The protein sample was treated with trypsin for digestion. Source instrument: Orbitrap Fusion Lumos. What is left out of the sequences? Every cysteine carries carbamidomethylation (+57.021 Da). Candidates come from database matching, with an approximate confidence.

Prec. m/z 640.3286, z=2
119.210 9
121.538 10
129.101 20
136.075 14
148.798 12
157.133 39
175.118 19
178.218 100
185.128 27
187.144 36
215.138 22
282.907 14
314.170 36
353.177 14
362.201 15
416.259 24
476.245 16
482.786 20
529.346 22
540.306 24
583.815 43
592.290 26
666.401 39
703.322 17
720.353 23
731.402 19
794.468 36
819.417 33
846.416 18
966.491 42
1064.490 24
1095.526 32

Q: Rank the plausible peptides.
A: ALEFVQTESQK
Est. probability: 99%

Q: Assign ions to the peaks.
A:
362.201  y3
592.290  y5
720.353  y6
819.417  y7
966.491  y8
1095.526  y9
185.128  b2
314.170  b3
129.101  y1-H2O
703.322  y6-NH3
157.133  a2
476.245  int FVQT

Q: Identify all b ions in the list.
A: b2 and b3.

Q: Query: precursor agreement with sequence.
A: The theoretical m/z is 640.3301, which gives an error of -2.3 ppm.

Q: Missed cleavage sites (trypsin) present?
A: No missed cleavages.

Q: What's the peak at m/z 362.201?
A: The peak at m/z 362.201 belongs to y3, i.e. the last 3 residues (SQK), charge 1+.